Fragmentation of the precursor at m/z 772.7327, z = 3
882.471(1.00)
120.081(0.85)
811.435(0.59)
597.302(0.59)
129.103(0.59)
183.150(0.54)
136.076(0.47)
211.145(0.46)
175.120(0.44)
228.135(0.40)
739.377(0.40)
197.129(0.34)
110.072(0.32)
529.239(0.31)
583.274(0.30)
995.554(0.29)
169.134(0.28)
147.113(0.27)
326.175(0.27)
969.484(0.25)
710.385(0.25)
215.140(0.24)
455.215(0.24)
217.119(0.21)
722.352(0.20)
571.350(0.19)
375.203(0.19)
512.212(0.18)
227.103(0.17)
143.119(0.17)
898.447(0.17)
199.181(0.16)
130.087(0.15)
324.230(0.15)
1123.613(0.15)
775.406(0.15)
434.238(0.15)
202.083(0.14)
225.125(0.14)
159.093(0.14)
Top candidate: QSQANPLPVEEQIATIYTGTR
Conf.: firm, 99%
Modifications: none
Molecular formula: C100H162N28O35
Calculated mass: 2315.1757 Da
Precursor mass error: +0.2 ppm
Bonds covered: 10 of 20
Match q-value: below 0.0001
Stretches of unproven order: Q1-N5, P6-L7, P8-E11, T18-T20
Peak identities: y8 = 882.471, y7 = 811.435, y5 = 597.302, int(PL-CO) = 183.150, immonium Y = 136.076, int(PL) = 211.145, y1 = 175.120, b7 = 739.377, int(PV) = 197.129, b5 = 529.239, int(PVEEQ) = 583.274, y9 = 995.554, int(PV-CO) = 169.134, int(PVE) = 326.175, y6 = 710.385, int(TI) = 215.140, int(PVEE) = 455.215, b7-NH3 = 722.352, b5-NH3 = 512.212, y10 = 1123.613, y4 = 434.238

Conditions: The proteins had been digested by trypsin. Fragmented by HCD.